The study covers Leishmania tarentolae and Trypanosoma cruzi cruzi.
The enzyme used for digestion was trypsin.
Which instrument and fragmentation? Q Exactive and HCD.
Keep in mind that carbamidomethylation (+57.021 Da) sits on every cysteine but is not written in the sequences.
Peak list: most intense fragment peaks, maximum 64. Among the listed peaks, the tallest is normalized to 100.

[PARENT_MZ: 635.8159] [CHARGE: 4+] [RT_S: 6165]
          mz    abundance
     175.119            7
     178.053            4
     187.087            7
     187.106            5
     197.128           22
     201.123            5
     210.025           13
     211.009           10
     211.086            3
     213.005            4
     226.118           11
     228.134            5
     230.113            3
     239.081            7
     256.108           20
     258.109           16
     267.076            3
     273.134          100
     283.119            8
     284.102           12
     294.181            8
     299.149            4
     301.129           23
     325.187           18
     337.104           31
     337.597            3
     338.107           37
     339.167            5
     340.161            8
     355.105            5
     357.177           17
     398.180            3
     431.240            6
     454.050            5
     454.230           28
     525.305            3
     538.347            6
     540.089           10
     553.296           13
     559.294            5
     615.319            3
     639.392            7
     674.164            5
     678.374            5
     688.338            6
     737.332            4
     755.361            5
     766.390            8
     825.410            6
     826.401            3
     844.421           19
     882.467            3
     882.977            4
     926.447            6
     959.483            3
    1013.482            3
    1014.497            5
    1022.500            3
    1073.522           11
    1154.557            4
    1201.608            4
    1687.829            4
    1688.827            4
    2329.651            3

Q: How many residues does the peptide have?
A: Number of residues: 20.

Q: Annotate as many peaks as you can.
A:
294.18: y2+ +FK
431.24: y3+ +H
559.29: y4+ +Q
187.11: y4+++
688.34: y5+ +E
825.41: y6+ +H
926.45: y7+ +T
1073.52: y8+ +F
1201.61: y9+ +K
1687.83: y13+
844.42: y13++
1022.50: y16++ +QEV
301.13: b2+ +NW
398.18: b3+ +P
1013.48: y16-H2O++
283.12: b2-H2O+
284.10: b2-NH3+
737.33: b6-NH3+
273.13: a2+
325.19: internal-PVQ
339.17: internal-VQE-H2O
340.16: internal-PQN
357.18: internal-VQE
454.23: internal-PVQE
553.30: internal-PVQEV
1688.83: y13+ iso1

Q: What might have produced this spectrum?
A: NWPVQEVPQNFKFTHEQHFK (confidence 0.99)

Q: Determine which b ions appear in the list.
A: b2 and b3.

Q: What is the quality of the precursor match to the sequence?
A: The expected m/z is 635.8172, making the error -2.0 ppm.

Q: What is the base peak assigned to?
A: What appears at m/z 273.134 is a2+, namely the first 2 residues (NW), charge 1+, minus CO.

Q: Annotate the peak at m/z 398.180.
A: That peak, m/z 398.180, is b3+: the first 3 residues (NWP), charge 1+.